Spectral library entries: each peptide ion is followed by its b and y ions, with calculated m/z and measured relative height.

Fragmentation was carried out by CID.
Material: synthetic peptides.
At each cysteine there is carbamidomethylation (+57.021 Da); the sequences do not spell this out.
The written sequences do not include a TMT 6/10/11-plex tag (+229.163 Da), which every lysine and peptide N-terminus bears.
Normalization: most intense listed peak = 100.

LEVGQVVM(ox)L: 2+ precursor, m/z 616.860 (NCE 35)
279.137:43 <y2>
378.206:26 <y3>
472.297:7 <b2>
477.274:50 <y4>
571.365:9 <b3>
662.354:7 <y6>
756.445:24 <b5>
761.423:4 <y7>
855.514:54 <b6>
954.582:100 <b7>

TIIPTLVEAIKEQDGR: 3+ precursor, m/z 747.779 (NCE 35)
232.140:13 <y2>
331.218:5 <b1>
444.302:13 <b2>
475.226:4 <y4>
481.267:1 <y6^2>
537.809:2 <y7^2>
557.386:23 <b3>
573.327:11 <y8^2>
604.269:2 <y5>
637.849:3 <y9^2>
687.383:1 <y10^2>
755.486:4 <b5>
819.534:9 <b11^2>
842.975:30 <y13^2>
868.570:7 <b6>
884.055:12 <b12^2>
899.517:9 <y14^2>
948.085:5 <b13^2>
956.059:9 <y15^2>
961.526:4 <y6>
967.639:3 <b7>
1005.598:100 <b14^2>
1034.109:10 <b15^2>
1074.610:2 <y7>
1096.682:4 <b8>
1145.648:2 <y8>
1167.719:2 <b9>
1274.690:3 <y9>
1373.759:1 <y10>
1684.943:1 <y13>

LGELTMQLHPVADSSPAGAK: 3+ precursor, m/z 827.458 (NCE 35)
336.716:2 <y5^2>
343.254:21 <b1>
376.276:32 <y1>
380.232:1 <y6^2>
447.313:9 <y2>
504.334:16 <y3>
516.780:3 <y9^2>
529.318:10 <b3>
575.371:5 <y4>
614.840:24 <y11^2>
626.850:72 <b9^2>
642.402:6 <b4>
672.424:100 <y5>
675.376:10 <b10^2>
683.370:13 <y12^2>
724.910:18 <b11^2>
739.912:3 <y13^2>
743.450:20 <b5>
759.456:23 <y6>
760.429:45 <b12^2>
803.941:7 <y14^2>
817.942:41 <b13^2>
846.488:50 <y7>
861.458:8 <b14^2>
869.461:2 <y15^2>
874.491:8 <b6>
904.974:30 <b15^2>
953.501:4 <b16^2>
961.515:23 <y8>
976.527:6 <y17^2>
989.019:8 <b17^2>
1002.549:36 <b7>
1032.552:34 <y9>
1053.049:5 <b19^2>
1069.559:78 <y19^2>
1115.633:57 <b8>
1131.621:10 <y10>
1228.673:91 <y11>
1252.692:27 <b9>
1365.732:2 <y12>

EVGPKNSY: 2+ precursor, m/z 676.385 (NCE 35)
269.113:1 <y2>
359.213:88 <b1>
383.156:31 <y3>
419.237:2 <y5^2>
447.748:3 <y6^2>
458.281:58 <b2>
485.310:38 <b5^2>
497.282:7 <y7^2>
515.303:35 <b3>
542.332:74 <b6^2>
585.848:79 <b7^2>
612.355:3 <b4>
740.414:4 <y4>
837.467:40 <y5>
894.488:100 <y6>
969.613:2 <b5>
993.557:72 <y7>

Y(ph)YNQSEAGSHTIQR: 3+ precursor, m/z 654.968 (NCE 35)
208.634:2 <y3^2>
259.158:3 <y4^2>
303.178:13 <y2>
327.688:27 <y5^2>
371.204:14 <y6^2>
399.714:36 <y7^2>
416.262:23 <y3>
435.233:65 <y8^2>
473.200:32 <b1>
499.754:17 <y9^2>
517.309:67 <y4>
543.270:43 <y10^2>
607.300:54 <y11^2>
636.263:73 <b2>
664.321:1 <y12^2>
723.798:20 <b10^2>
741.400:27 <y6>
745.853:7 <y13^2>
750.306:52 <b3>
774.322:13 <b11^2>
798.422:100 <y7>
830.864:6 <b12^2>
869.459:67 <y8>
878.365:60 <b4>
894.893:26 <b13^2>
965.397:10 <b5>
998.501:25 <y9>
1085.533:14 <y10>
1094.439:25 <b6>
1165.476:11 <b7>
1222.498:7 <b8>

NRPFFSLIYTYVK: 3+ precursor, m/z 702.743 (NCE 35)
299.187:1 <b3^2>
319.707:1 <y3^2>
344.213:4 <b1>
372.721:2 <b4^2>
376.276:41 <y1>
446.256:3 <b5^2>
451.763:1 <y5^2>
475.344:54 <y2>
489.772:13 <b6^2>
500.314:2 <b2>
508.305:2 <y6^2>
546.314:45 <b7^2>
597.367:4 <b3>
602.856:100 <b8^2>
608.363:3 <y8^2>
638.407:60 <y3>
681.897:28 <y9^2>
684.387:96 <b9^2>
734.911:55 <b10^2>
739.455:44 <y4>
744.435:5 <b4>
755.431:1 <y10^2>
803.958:4 <y11^2>
816.443:36 <b11^2>
865.977:9 <b12^2>
882.008:1 <y12^2>
891.504:2 <b5>
902.518:42 <y5>
978.536:3 <b6>
1015.603:8 <y6>
1091.620:8 <b7>
1204.704:9 <b8>
1367.767:4 <b9>
1468.815:1 <b10>

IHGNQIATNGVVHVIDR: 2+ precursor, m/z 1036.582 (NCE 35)
343.254:19 <b1>
403.230:8 <y3>
480.313:38 <b2>
502.298:15 <y4>
504.783:4 <y9^2>
537.335:16 <b3>
555.307:5 <y10^2>
589.828:3 <b9^2>
618.338:14 <b10^2>
639.357:42 <y5>
647.367:3 <y12^2>
651.378:11 <b4>
667.873:16 <b11^2>
711.397:5 <y13^2>
717.407:15 <b12^2>
738.426:32 <y6>
768.418:4 <y14^2>
779.436:65 <b5>
785.936:34 <b13^2>
796.929:6 <y15^2>
835.470:13 <b14^2>
837.494:6 <y7>
865.458:100 <y16^2>
892.012:16 <b15^2>
892.520:61 <b6>
894.516:32 <y8>
949.526:76 <b16^2>
963.557:34 <b7>
1008.559:23 <y9>
1064.605:1 <b8>
1109.606:39 <y10>
1178.648:20 <b9>
1180.643:90 <y11>
1235.669:14 <b10>
1293.727:34 <y12>
1334.738:28 <b11>
1421.786:14 <y13>
1433.806:39 <b12>
1535.829:19 <y14>
1570.865:19 <b13>
1592.850:51 <y15>
1669.934:18 <b14>
1729.909:37 <y16>
1783.018:5 <b15>
1898.045:94 <b16>